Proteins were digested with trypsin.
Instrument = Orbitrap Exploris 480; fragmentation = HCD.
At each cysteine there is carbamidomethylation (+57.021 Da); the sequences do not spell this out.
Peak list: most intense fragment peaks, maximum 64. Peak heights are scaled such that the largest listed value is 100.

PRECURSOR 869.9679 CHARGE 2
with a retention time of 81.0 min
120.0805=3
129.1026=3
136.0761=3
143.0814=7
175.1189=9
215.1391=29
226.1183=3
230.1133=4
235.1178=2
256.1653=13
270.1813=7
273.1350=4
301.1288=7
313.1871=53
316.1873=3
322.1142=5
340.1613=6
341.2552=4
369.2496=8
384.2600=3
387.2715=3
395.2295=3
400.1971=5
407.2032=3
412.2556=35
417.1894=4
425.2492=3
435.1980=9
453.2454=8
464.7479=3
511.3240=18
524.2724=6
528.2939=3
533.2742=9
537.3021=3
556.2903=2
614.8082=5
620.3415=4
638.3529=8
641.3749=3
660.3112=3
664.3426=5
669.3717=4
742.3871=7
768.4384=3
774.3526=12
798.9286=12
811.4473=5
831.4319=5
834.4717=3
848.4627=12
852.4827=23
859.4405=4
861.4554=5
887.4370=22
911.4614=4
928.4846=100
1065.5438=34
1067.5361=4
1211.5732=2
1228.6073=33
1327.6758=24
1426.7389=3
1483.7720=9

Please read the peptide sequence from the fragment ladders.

A precursor at m/z 869.9679 with charge 2+ means a neutral mass of 1737.921 Da.

y ladder as read from the C-terminus, with water plus a proton (19.018) as the base:
y1 175.1189: +156.1011 = R
y3 387.2715: +212.1526 = possibly L/I + V
y(n) 831.4319: +444.1604 = a gap (residues unknown)
y(n) 928.4846: +97.0527 = P
y(n) 1065.5438: +137.0592 = H
y(n) 1228.6073: +163.0635 = Y
y(n) 1327.6758: +99.0685 = V
y(n) 1426.7389: +99.0631 = V
y(n) 1483.7720: +57.0331 = G
How far from the last y ion to MH+? 255.16 = possibly R + V

b ladder, read from the N-terminal end, beginning with a proton (1.007):
b(n) 143.0814: +142.0741 = a gap consistent with A + A
b(n) 256.1653: +113.0839 = L/I
b(n) 313.1871: +57.0218 = G
b(n) 412.2556: +99.0685 = V
b(n) 511.3240: +99.0684 = V
b(n) 811.4473: +300.1233 = possibly H + Y, or N + W

From these steps alone: [142.0741]LGVVYHP[444.1604][212.1526]R. L = Leu or Ile.

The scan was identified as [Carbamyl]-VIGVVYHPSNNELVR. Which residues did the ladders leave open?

[Carbamyl]-V weighs 142.074, for the gap of 142.0741.
SNNE weighs 444.160, for the gap of 444.1604.
LV weighs 212.152, for the gap of 212.1526.
The peptide's calculated mass is 1737.916 Da.

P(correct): 0.85
Ions assigned: Y immonium (136.0761), b1 (143.0814), y1 (175.1189), internal HP (235.1178), b2 (256.1653), internal IGV (270.1813), internal YH-CO (273.1350), internal YH (301.1288), b3 (313.1871), internal IGVV (369.2496), a4 (384.2600), y3 (387.2715), internal VYH (400.1971), b4 (412.2556), y8^2+ (464.7479), b5 (511.3240), y9-H2O^2+ (524.2724), y9^2+ (533.2742), y10^2+ (614.8082), y11^2+ (664.3426), y13^2+ (742.3871), y14^2+ (798.9286), b7 (811.4473), y7 (831.4319), precursor-NH3^2+ (861.4554), y8-NH3 (911.4614), y8 (928.4846), y9 (1065.5438), y10-NH3 (1211.5732), y10 (1228.6073), y11 (1327.6758), y12 (1426.7389), y13 (1483.7720)